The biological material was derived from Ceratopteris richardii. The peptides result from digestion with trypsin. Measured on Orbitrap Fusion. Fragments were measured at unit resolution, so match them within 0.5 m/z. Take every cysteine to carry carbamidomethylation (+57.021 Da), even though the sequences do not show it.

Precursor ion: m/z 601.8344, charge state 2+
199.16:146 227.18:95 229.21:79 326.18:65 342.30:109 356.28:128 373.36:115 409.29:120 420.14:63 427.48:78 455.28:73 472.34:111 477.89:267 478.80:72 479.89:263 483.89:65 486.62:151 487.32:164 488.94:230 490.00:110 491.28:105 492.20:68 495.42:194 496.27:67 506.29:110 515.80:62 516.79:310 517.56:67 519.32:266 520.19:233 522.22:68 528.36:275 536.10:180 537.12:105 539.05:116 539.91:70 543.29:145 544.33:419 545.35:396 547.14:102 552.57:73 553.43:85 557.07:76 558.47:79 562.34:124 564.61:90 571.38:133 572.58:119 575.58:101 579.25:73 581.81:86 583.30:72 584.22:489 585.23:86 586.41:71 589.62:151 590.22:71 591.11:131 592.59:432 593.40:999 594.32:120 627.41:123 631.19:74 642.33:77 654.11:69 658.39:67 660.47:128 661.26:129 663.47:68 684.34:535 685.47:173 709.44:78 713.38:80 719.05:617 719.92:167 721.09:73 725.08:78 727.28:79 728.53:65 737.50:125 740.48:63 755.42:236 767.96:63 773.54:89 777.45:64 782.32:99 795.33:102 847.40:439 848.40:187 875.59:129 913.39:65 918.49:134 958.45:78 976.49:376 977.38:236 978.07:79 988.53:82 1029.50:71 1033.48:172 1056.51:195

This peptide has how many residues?
It has 10 residues.

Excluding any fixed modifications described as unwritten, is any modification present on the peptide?
None.

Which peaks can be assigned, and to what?
- a2, 199.16
- b2, 227.18
- y2-17, 229.21
- b3, 356.28
- y4-18, 472.34
- y8(2+), 488.94
- a4, 491.28
- b4, 519.32
- prec-18(2+), 592.59
- y5, 627.41
- y6, 684.34
- y6 M+1, 685.47
- b6, 713.38
- y7, 847.40
- y7 M+1, 848.40
- y8-18, 958.45
- y8, 976.49
- y8 M+1, 977.38
- b9, 1056.51

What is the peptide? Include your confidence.
LLEYGHMLVK, probability 99%

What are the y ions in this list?
y5, y6, y7 and y8.